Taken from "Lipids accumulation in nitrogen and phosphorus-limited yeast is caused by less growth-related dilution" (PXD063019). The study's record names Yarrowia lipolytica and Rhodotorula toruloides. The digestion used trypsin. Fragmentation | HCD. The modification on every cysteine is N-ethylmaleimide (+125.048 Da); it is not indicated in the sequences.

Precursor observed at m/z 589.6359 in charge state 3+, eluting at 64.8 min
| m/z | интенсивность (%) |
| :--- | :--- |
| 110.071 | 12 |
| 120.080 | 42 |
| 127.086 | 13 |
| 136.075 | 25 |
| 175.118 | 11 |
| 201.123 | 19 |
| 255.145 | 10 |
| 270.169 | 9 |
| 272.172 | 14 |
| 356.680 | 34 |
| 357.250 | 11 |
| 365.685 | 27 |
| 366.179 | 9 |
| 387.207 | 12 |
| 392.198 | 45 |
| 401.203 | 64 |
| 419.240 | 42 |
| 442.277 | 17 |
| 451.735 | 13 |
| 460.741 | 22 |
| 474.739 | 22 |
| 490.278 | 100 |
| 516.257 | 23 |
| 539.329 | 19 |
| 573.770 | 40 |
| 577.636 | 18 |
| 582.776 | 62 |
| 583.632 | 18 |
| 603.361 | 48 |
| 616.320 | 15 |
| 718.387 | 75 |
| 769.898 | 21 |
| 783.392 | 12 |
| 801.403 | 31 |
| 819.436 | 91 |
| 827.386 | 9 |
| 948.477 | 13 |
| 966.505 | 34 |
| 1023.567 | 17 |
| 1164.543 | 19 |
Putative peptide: EVHLHNAFTDIAFPR (confidence 0.99)
Modified residues: none; Molecular formula: C81H119N23O22; Precursor mass error: -2.3 ppm; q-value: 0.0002; Observed mass: 1765.886 Da
Ions assigned:
110.071: imm H
120.080: imm F
175.118: y(1)
201.123: a(2)
255.145: y(2)-NH3
272.172: y(2)
356.680: b(6)-H2O(2+)
365.685: b(6)(2+)
366.179: b(3)
392.198: b(7)-H2O(2+)
401.203: b(7)(2+)
419.240: y(3)
474.739: b(8)(2+)
490.278: y(4)
516.257: b(9)-H2O(2+)
573.770: b(10)-H2O(2+)
582.776: b(10)(2+)
583.632: p-H2O(3+)
603.361: y(5)
616.320: b(5)
718.387: y(6)
769.898: y(13)(2+)
783.392: b(7)-H2O
801.403: b(7)
819.436: y(7)
948.477: b(8)
966.505: y(8)
1164.543: b(10)